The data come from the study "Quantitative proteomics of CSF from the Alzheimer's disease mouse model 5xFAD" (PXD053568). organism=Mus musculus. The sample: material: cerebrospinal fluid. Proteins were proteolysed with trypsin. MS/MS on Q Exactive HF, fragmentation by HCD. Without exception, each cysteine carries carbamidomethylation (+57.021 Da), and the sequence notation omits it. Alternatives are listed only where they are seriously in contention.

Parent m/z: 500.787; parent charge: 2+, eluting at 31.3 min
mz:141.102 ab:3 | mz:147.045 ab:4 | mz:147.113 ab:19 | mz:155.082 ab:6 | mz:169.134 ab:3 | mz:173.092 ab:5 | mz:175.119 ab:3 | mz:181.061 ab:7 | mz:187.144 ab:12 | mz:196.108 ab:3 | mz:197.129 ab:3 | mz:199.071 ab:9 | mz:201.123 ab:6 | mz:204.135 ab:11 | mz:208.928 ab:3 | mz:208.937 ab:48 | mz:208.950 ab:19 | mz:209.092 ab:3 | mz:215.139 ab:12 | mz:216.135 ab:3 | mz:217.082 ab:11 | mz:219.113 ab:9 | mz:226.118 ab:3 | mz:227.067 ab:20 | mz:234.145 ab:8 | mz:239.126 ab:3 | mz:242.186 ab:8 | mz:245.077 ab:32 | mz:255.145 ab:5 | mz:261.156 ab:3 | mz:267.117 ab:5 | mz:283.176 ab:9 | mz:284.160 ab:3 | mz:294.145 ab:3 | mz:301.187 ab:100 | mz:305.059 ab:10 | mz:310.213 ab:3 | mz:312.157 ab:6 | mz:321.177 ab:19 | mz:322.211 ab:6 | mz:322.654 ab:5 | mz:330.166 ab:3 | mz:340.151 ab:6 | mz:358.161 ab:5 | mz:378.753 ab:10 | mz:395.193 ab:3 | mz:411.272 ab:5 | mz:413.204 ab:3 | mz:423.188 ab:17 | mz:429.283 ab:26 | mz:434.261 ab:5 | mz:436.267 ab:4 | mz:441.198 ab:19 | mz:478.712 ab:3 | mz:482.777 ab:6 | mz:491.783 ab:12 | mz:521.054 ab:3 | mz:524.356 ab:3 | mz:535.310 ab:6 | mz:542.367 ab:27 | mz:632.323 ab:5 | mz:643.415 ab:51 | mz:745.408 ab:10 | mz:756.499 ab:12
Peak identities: 147.113 y1 +K, 204.135 y2 +G, 301.187 y3 +P, 429.283 y4 +K, 542.367 y5 +L, 643.415 y6 +T, 322.211 y6^2+, 756.499 y7 +L, 378.753 y7^2+, 436.267 y8^2+ +D, 245.077 b2 +ED, 358.161 b3 +L, 283.176 y3-H2O, 284.160 y3-NH3, 411.272 y4-H2O, 227.067 b2-H2O, 340.151 b3-H2O, 441.198 b4-H2O, 217.082 a2, 330.166 a3, 491.783 precursor-H2O^2+, 155.082 PG internal, 187.144 LT-CO internal, 197.129 LT-H2O internal, 215.139 LT internal, 242.186 LK internal
Match: EDLTLKPGK
ID confidence: near certain
Next best: none close
Mods: none
Chemical formula: C44H77N11O15
Backbone bonds with an ion: 8 of 8
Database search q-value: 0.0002